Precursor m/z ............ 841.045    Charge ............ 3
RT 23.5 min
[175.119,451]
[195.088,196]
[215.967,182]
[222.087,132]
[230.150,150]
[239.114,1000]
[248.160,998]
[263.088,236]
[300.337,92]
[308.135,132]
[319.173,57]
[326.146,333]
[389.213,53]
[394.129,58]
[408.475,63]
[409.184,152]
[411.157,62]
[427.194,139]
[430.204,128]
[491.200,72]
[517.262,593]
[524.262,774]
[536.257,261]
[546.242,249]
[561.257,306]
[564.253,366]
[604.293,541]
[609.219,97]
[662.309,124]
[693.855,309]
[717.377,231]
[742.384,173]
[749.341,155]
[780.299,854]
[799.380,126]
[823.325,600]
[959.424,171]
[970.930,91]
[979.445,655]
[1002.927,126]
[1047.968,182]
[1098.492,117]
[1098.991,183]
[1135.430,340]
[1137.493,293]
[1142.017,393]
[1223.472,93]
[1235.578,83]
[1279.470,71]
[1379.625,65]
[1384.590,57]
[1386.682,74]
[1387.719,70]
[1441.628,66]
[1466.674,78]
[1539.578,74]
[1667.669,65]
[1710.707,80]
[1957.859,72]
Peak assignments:
mz,ion
248.16,y2
517.26,y5
604.29,y6
717.38,y7
1386.68,y13
693.86,y13^2+
1957.86,y18
979.45,y18^2+
1047.97,y19^2+
1098.49,y20^2+
1142.02,y21^2+
239.11,b2
326.15,b3
427.19,b4
564.25,b5
1135.43,b10
1279.47,b12
1539.58,b14
1667.67,b15
959.42,b17^2+
1002.93,b18^2+
1137.49,b21^2+
230.15,y2-H2O
970.93,y18-NH3^2+
308.14,b3-H2O
409.18,b4-H2O
546.24,b5-H2O
536.26,a5
1098.99,y20^2+ 13C
Likeliest peptide: THSTHPDDEDSGPYKHISPGDTK
Confidence: 99%
Modified residues: none
Calculated monoisotopic mass: 2520.1153 Da
Intensity explained: 60%
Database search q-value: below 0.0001
Order not shown by the fragments: T1-H2, P6-D10, S11-G12, P13-Y14, P19-D21, T22-K23

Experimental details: Sampled organism(s): Mus musculus. Experimental condition: material: nuclear extract; extract: GFP-trap immunoprecipitate. enzyme=trypsin. The instrument was Q Exactive HF-X, and the fragmentation method was HCD.